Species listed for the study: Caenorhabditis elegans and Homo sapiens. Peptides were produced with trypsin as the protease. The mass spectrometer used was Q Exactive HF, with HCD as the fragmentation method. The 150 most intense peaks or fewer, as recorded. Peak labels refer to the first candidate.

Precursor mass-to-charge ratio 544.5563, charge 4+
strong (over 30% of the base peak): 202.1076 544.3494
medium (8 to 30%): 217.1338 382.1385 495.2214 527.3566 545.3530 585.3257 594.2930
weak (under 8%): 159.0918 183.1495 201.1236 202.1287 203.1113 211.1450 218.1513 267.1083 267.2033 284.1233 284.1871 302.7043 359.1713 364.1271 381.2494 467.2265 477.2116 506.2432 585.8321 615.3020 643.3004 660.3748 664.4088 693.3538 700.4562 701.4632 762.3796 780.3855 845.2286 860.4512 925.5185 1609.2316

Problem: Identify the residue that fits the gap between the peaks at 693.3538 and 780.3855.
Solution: Here the gap is 87.0317, a match for serine (S) with its residue mass of 87.0320.

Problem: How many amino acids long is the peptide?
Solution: 19 amino acid residues.

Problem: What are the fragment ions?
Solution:
* 218.1513 = y2 +AK
* 527.3566 = y5 +PLV
* 664.4088 = y6 +H
* 925.5185 = y8 +NF
* 585.3257 = y10²⁺ +PF
* 267.1083 = b2 +EH
* 382.1385 = b3 +D
* 495.2214 = b4 +L
* 594.2930 = b5 +V
* 693.3538 = b6 +V
* 780.3855 = b7 +S
* 201.1236 = y2-NH3
* 364.1271 = b3-H2O
* 477.2116 = b4-H2O
* 762.3796 = b7-H2O
* 467.2265 = a4
* 359.1713 = internal PFN
* 381.2494 = internal PLVA
* 643.3004 = internal PFNFH
* 585.8321 = y10²⁺ isotope

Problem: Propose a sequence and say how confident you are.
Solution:
1) EHDLVVSLLPFNFHPLVAK, probability 99%

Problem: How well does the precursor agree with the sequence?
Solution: Theoretical m/z 544.5545; mass error +3.3 ppm.